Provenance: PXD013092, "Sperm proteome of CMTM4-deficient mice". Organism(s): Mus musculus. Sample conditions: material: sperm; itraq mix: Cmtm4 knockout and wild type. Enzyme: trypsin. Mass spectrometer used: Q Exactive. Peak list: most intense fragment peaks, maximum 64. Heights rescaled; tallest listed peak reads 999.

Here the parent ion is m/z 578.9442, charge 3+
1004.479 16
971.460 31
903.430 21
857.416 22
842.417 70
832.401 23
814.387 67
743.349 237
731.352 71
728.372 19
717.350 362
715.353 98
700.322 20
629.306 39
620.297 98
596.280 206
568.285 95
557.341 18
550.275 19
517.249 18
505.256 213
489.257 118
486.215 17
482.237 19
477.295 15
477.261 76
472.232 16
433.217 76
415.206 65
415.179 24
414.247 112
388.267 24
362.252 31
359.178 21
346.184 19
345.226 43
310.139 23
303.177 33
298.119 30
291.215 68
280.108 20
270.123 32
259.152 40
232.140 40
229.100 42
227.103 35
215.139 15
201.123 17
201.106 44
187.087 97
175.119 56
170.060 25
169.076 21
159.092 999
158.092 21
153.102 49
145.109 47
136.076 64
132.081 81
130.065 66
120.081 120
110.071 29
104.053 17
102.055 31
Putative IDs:
#1 [+144.1021]-SLC[+57.0215]PETWPMWAGR, probability 0.99
Mods: an iTRAQ 4-plex tag on the N-terminus and carbamidomethylation on C3; Monoisotopic mass: 1733.8140 Da; Precursor error: -1.8 ppm; Bond coverage: 10 of 12; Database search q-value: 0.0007; Source protein: Unconventional myosin-Ic (Myo1c, Q9WTI7); Position in protein: 677-689; Measured neutral mass: 1733.811 Da; Order not shown by the fragments: P4-E5, A11-G12
Annotated peaks:
159.092,imm W
717.350,y6+
743.349,y12-H2O++
505.256,b3+
489.257,y4+
620.297,y5+
477.261,a3+
731.352,b5+
814.387,b6-H2O+
175.119,y1+
145.109,whole tag
201.106,internal PM-CO
345.226,b2+
229.100,internal PM
232.140,b1+
227.103,internal PE
303.177,y3+
102.055,imm E
415.179,internal WPM
832.401,b6+
158.092,y1-NH3+
903.430,y7+
359.178,y6++
700.322,y6-NH3+
486.215,internal PMWA
104.053,imm M
472.232,y4-NH3+
1004.479,y8+